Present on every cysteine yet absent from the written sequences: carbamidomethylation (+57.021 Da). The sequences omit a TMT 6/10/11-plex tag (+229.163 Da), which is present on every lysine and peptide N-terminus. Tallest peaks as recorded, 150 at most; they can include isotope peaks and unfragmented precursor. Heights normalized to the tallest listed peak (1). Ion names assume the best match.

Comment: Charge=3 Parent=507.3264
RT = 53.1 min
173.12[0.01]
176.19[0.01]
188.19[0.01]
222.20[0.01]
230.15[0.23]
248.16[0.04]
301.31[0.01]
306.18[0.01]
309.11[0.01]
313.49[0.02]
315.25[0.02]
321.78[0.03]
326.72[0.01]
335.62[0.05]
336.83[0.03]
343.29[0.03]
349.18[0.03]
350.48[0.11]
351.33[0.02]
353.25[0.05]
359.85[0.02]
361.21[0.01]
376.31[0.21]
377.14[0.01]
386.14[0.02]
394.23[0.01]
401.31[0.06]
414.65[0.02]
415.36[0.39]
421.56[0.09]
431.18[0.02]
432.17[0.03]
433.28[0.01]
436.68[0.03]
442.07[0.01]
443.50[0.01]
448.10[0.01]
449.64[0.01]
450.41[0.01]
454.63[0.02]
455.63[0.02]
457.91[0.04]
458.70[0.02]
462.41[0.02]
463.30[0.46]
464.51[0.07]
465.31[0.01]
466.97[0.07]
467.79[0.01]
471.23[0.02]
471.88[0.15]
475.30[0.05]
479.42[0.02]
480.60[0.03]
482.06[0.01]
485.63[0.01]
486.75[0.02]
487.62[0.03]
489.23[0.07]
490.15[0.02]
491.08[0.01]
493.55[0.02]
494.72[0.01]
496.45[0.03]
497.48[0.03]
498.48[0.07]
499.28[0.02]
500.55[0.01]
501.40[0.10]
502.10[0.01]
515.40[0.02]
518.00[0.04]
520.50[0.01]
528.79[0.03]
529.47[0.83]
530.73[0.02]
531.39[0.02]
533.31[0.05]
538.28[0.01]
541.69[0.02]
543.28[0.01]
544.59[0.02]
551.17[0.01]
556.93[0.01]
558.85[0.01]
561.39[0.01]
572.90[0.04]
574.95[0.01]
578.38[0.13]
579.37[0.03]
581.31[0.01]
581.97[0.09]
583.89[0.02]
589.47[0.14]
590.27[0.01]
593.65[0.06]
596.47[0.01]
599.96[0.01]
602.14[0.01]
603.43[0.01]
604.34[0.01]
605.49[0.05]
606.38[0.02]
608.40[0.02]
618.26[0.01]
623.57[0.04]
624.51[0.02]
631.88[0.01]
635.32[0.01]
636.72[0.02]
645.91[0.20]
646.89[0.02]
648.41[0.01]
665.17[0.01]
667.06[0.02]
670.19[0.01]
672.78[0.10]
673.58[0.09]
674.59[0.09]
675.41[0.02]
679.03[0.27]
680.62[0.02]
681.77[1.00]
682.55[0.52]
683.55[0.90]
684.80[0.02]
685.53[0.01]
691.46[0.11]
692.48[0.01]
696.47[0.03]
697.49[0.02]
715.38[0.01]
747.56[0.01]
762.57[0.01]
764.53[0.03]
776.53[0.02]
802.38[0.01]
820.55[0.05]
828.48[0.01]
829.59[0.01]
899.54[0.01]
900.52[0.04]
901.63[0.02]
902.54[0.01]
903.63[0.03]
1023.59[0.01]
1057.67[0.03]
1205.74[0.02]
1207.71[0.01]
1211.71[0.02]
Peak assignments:
376.31	y1 +K
463.30	y2 +S
578.38	y3 +D
691.46	y4 +I
820.55	y5 +E
589.47	y6++ +K
343.29	b1 +L
415.36	b3++ +KE
471.88	b4++ +I
1057.67	b5 +D
529.47	b5++
572.90	b6++ +S
683.55	b2-NH3
315.25	a1
501.40	precursor-H2O+++
377.14	y1 13C
579.37	y3 13C
692.48	y4 13C
Leading candidate: LKEIDSK
Chance of being right: 99%
Alternatives: -
Elemental formula: C60[13C]12H125N12[15N]3O19
Monoisotopic mass: 1518.9590 Da
Explained intensity: 41%
Backbone bonds with an ion: 6 of 6
From protein: Delta(14)-sterol reductase LBR (LBR, Q14739)
Order taken from the database: none

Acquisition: This sample is of Homo sapiens origin. Recorded for this sample: fraction: 17. Enzymatic digestion was performed using trypsin. Spectra were acquired by CID fragmentation; the instrument was Orbitrap Fusion Lumos. Low-resolution MS/MS; allow 0.5 m/z on fragment masses.